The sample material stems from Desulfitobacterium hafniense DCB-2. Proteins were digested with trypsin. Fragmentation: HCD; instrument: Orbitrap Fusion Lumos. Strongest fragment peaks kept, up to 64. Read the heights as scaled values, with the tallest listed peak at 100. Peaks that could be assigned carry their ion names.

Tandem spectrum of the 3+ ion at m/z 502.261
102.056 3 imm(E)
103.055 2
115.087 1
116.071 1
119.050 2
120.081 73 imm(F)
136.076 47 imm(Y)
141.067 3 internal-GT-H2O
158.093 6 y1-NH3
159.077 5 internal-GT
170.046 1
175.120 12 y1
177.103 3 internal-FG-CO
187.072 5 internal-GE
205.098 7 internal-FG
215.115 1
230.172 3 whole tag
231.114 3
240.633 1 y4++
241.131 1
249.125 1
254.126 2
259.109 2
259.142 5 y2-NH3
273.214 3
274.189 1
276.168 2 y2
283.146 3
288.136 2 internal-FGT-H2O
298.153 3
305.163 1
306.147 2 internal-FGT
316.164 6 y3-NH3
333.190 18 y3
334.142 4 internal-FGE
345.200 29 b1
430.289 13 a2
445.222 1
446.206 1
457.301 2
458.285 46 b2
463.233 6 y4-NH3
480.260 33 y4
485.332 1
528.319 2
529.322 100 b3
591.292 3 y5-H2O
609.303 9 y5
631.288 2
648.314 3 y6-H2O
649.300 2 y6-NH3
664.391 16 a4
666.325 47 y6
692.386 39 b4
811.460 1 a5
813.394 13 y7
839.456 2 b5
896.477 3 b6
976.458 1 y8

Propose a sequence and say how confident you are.
(+229.16)-DLAYFGEFGTR
Reliability: confident